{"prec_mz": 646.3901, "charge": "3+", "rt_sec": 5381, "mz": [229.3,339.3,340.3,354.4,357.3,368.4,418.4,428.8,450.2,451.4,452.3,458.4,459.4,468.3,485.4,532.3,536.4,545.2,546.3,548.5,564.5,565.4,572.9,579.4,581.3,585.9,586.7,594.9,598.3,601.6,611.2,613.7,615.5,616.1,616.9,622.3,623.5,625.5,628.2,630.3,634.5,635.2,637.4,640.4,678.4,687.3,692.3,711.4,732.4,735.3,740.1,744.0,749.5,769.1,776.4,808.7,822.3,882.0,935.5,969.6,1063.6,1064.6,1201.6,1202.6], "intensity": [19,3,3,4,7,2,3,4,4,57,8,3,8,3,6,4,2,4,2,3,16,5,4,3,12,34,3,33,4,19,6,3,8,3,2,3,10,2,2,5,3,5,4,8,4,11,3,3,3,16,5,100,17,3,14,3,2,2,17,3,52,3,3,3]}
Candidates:
  (+304.21)-LSASLPDTVGQLK(+304.21): near certain
Modifications: a TMTpro tag on the N-terminus and a TMTpro tag on K13 | Molecular formula: C74[13C]14H151N17[15N]4O26 | Mass error: -0.3 ppm | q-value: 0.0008 | Species: Homo sapiens
Marked peaks: b12++ at 744.0 | y1+ at 451.4 | b9-H2O++ at 585.9 | b9++ at 594.9 | y4+ at 749.5 | b12-H2O++ at 735.3 | y2+ at 564.5 | b5+ at 776.4 | y8++ at 581.3 | b11++ at 687.3 | b10++ at 623.5 | precursor-H2O+++ at 640.4 | y1+ isotope at 452.3 | y2+ isotope at 565.4 | y4-NH3+ at 732.4 | b1+ at 418.4 | a3+ at 548.5

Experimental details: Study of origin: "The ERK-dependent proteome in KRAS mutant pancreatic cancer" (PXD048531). The sample derives from Homo sapiens. The study maps ERK-dependent protein and phosphosite changes in KRAS mutant pancreatic cancer cell lines treated with the selective ERK1/2 inhibitor SCH772984 or DMSO for 1 and 24 h. Each cell line forms one TMTpro 16-plex set (quadruplicates per condition and time), fractionated by high-pH reversed phase and analysed for global proteome and Fe-NTA/TiO2-enriched phosphoproteome. The sample: material: cultured cells; health: pancreatic ductal adenocarcinoma (KRAS mutant); extract: total peptides (global proteome); multiplexed conditions: SCH772984 1 uM vs vehicle (DMSO), 1 h and 24 h; fraction: 16. Enzymatic digestion was performed using trypsin. MS instrument: Orbitrap Fusion Lumos | fragmentation: CID. Fragment m/z values are accurate only to about 0.5.